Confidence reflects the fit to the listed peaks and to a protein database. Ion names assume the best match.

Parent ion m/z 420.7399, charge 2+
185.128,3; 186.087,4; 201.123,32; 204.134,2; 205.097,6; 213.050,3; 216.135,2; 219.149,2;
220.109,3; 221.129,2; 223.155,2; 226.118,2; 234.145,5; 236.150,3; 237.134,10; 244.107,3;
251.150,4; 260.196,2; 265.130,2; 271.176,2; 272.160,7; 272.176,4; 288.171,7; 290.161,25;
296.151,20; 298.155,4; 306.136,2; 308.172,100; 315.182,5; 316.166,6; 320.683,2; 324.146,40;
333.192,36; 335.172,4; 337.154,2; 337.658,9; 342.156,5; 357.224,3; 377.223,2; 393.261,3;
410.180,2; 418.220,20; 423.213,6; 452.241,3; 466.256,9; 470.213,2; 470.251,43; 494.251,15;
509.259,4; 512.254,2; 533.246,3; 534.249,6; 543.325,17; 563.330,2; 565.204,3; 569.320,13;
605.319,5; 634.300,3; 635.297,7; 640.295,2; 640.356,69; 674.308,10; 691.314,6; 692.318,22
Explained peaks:
m/z 333.192: y2 +WK
m/z 470.251: y3 +H
m/z 569.320: y4 +V
m/z 640.356: y5 +A
m/z 320.683: y5(2+)
m/z 377.223: y6(2+) +I
m/z 201.123: b2 +SI
m/z 272.160: b3 +A
m/z 315.182: y2-H2O
m/z 316.166: y2-NH3
m/z 452.241: y3-H2O
m/z 308.172: int(AVH)
m/z 423.213: int(VHW)
m/z 494.251: int(AVHW)
Top hit: SIAVHWK
How sure: 99%
Elemental formula: C40H61N11O9
Calculated mass: 839.4654 Da
Taxon: Chlorobaculum tepidum
Precursor neutral mass: 839.465 Da

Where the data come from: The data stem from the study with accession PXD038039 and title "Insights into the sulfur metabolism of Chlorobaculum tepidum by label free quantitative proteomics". Taxon: Chlorobaculum tepidum TLS. Experimental condition: material: whole cell lysate; time: 20 hours post incubation. Protease for the digest: trypsin. Fragmentation was carried out by HCD.